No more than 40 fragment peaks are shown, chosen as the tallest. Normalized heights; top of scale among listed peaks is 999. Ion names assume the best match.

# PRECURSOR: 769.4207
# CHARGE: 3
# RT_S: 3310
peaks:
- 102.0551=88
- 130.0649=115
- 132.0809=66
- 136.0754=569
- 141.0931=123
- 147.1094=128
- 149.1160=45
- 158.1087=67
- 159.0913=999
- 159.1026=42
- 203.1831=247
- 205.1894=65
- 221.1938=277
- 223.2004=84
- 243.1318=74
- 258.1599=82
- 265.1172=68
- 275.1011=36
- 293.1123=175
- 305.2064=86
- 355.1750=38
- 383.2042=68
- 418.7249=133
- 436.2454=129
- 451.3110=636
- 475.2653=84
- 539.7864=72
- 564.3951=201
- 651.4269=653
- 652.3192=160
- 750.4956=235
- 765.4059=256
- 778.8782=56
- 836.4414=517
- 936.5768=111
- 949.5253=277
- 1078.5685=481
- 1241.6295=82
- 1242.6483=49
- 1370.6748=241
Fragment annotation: y1 +K[iTRAQ8plex] (451.3110); y2 +I (564.3951); y3 +S (651.4269); y4 +V (750.4956); y5 +W (936.5768); b1 +[iTRAQ8plex]-M (436.2454); b3 +SE (652.3192); b4 +L (765.4059); b5 +A (836.4414); b6 +L (949.5253); b7 +E (1078.5685); b8 +Y (1241.6295); b9 +E (1370.6748); internal EL (243.1318); internal EY-CO (265.1172); internal EY-H2O (275.1011); internal EY (293.1123); imm E (102.0551); imm Y (136.0754); imm W (159.0913)
Interpretation: [iTRAQ8plex]-MSELALEYEWVSIK[iTRAQ8plex]
Estimated confidence: 0.99
Molecular formula: C92[13C]14H168N22[15N]2O30S; Intensity explained: 76%; Observed mass: 2305.240 Da

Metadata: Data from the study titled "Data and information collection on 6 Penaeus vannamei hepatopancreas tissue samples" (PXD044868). Material from Penaeus vannamei was analysed. Sample details: material: hepatopancreas; treatment: white spot syndrome virus infection; time: 12 h post infection. Protein digestion was performed with trypsin. Spectra from Q Exactive HF.